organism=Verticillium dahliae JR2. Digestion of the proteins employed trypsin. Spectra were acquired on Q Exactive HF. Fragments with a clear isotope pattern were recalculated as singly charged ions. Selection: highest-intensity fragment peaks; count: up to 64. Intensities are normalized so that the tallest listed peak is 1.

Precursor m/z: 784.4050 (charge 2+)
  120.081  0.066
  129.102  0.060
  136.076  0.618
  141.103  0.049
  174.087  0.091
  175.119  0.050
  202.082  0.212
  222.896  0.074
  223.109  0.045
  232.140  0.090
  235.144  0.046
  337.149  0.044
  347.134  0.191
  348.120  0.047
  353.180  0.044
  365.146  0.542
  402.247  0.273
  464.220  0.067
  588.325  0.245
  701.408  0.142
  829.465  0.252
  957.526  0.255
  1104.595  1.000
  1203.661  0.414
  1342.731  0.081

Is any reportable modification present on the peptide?
None to report.

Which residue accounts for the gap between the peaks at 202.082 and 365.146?
Here the gap is 163.064, a match for tyrosine (Y) with its residue mass of 163.063.

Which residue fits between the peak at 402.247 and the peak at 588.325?
It works out to 186.078, which fits tryptophan (W) (residue mass 186.079).

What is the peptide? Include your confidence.
#1 NSYVFQQLWGLGR (secure)

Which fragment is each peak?
y1 +R (175.119), y2 +G (232.140), y4 +GL (402.247), y5 +W (588.325), y6 +L (701.408), y7 +Q (829.465), y8 +Q (957.526), y9 +F (1104.595), y10 +V (1203.661), b2 +NS (202.082), b3 +Y (365.146), b3-18 (347.134), b3-17 (348.120), a2 (174.087), a3 (337.149), immonium F (120.081), immonium Y (136.076)